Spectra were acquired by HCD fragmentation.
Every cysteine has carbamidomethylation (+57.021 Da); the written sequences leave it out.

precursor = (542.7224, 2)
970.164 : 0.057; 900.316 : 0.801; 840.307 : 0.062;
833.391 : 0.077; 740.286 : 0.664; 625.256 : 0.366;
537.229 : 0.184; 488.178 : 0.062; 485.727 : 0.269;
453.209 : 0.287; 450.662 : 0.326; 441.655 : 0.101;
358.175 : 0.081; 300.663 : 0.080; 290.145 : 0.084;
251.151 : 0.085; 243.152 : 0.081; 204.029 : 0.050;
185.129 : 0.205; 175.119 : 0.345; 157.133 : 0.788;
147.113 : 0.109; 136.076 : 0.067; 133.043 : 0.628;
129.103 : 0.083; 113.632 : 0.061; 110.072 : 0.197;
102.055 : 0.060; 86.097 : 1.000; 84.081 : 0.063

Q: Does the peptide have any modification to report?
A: Yes; deamidation on N4.

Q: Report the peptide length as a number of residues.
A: The peptide is 9 residues long.

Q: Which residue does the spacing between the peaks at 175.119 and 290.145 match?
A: Delta = 115.026; match: aspartate (D) (residue mass 115.027).

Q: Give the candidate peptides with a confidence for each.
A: ALCN(deam)GDYDR, 99%

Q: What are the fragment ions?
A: y1 175.119 | y2 290.145 | y3 453.209 | y5 625.256 | y6 740.286 | y7 900.316 | y7^2+ 450.662 | b2 185.129 | y7-18^2+ 441.655 | a2 157.133 | imm. L/I 86.097 | imm. C(cam) 133.043 | imm. Y 136.076

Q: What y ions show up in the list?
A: y1, y2, y3, y5, y6 and y7.

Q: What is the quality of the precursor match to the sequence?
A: The theoretical value, m/z 542.7218, yields a relative error of +1.0 ppm.